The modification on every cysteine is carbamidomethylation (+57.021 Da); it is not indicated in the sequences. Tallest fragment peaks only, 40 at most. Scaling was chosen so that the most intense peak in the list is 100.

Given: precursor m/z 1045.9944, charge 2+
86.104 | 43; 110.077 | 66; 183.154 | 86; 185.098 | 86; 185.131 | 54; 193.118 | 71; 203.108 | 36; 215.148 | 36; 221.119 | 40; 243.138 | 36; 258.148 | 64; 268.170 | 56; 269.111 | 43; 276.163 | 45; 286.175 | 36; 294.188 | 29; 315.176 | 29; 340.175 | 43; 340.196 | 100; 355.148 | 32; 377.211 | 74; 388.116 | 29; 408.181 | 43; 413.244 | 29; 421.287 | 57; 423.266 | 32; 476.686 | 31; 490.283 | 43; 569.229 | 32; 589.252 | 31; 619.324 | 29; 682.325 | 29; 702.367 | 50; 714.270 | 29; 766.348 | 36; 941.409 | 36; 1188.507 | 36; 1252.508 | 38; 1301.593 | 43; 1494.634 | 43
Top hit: IATTPIELNDEQM[Oxidation]ELTEK
Certainty: 0.99
Close rivals: none
Monoisotopic mass: 2090.0089 Da; Measured neutral mass: 2089.974 Da; Stretches of unproven order: I1-A2, T4-I6, E7-L8, N9-Q12, E17-K18
Peak labels: b2 185.131 | y2-H2O 258.148 | b3-H2O 268.170 | y2 276.163 | b3 286.175 | y3 377.211 | y4 490.283 | y5 619.324 | internal PIELND 682.325 | y6-CH4SO 702.367 | y6 766.348 | y10 1252.508 | y11-CH4SO 1301.593 | y12 1494.634

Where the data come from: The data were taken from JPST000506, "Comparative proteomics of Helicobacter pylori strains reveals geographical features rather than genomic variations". Sample details: organism: Helicobacter pylori. Protein digestion was performed with trypsin.